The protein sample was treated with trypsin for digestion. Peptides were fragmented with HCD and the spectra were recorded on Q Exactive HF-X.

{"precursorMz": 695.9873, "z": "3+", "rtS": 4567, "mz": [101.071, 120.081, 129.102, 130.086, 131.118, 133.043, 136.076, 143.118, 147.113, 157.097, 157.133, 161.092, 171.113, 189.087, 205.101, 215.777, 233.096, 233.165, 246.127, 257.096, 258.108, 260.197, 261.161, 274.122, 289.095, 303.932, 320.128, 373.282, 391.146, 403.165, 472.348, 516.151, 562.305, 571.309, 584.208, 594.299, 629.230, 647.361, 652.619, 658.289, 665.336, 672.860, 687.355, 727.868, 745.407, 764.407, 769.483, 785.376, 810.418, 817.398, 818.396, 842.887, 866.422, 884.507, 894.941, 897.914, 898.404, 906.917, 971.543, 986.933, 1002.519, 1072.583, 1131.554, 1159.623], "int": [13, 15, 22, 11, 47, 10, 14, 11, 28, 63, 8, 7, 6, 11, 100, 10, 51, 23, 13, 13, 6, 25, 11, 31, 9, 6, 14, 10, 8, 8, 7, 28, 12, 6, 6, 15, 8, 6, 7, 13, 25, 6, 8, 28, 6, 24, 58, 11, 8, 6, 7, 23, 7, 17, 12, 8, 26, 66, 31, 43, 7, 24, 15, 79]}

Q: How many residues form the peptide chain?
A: Residue count: 16.

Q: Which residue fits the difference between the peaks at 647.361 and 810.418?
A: It works out to 163.057, which fits tyrosine (Y) (residue mass 163.063).

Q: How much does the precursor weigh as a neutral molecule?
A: Neutral mass: 2084.940 Da; formula: (m/z − 1.00728) × 3.

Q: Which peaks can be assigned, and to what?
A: 147.11 is y(1)+ +K; 260.20 is y(2)+ +I; 647.36 is y(5)+ +C(+57.02)QV; 810.42 is y(6)+ +Y; 727.87 is y(11)++; 785.38 is y(12)++ +D; 842.89 is y(13)++ +D; 906.92 is y(14)++ +Q; 986.93 is y(15)++ +C(+57.02); 658.29 is y(15)+++; 274.12 is b(2)+ +LC(+57.02); 129.10 is y(1)-H2O+; 130.09 is y(1)-NH3+; 897.91 is y(14)-H2O++; 898.40 is y(14)-NH3++; 246.13 is a(2)+; 101.07 is Imm-Q; 133.04 is Imm-C(cam); 136.08 is Imm-Y

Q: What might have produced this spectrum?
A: LC(+57.02)QDDLRDEMYC(+57.02)QVIK 99%
Another precursor seems to contribute: TMSTSDPAEVLIK (2+), giving 233.10 is b(2)+; 320.13 is b(3)+; 373.28 is y(3)+; 472.35 is y(4)+; 769.48 is y(7)+; 884.51 is y(8)+; 971.54 is y(9)+; 1072.58 is y(10)+; 1159.62 is y(11)+